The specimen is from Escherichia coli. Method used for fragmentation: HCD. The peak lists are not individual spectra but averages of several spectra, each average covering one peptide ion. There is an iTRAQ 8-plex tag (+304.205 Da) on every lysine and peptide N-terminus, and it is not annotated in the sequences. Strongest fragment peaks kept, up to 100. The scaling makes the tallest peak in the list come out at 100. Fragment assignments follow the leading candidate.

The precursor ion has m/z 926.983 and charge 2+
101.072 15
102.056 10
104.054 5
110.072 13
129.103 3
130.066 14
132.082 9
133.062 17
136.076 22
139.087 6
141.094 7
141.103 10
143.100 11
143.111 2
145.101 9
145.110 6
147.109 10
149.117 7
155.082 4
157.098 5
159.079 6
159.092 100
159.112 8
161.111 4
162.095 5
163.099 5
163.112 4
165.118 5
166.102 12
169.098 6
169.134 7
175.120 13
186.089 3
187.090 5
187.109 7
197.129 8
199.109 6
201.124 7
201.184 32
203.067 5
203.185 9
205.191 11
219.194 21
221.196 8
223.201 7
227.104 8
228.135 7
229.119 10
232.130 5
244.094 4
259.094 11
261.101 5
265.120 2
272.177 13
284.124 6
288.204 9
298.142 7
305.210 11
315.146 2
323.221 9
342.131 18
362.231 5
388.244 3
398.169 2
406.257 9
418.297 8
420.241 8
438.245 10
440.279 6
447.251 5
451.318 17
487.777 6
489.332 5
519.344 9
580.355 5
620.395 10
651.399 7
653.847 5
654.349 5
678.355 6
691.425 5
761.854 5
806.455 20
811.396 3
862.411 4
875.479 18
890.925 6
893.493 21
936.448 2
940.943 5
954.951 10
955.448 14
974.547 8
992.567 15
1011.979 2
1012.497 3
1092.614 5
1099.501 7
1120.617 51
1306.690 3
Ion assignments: Imm-Q = 101.072, y1 = 133.062, Imm-W = 159.092, y2 = 232.130, whole tag = 305.210, b1 = 406.257, b2 = 519.344, b3 = 620.395, b4 = 691.425, b5 = 806.455, b6-H2O = 875.479, b6 = 893.493, b7-H2O = 974.547, b7 = 992.567, a8 = 1092.614, b8 = 1120.617, b9 = 1306.690
Peptide call: TLTADSVQWIDSVN
Certainty: secure
Formula: C74[13C]7H129N20[15N]O28
Calculated mass: 1851.9521 Da
Bonds covered: 11 of 13
Taxon: Escherichia coli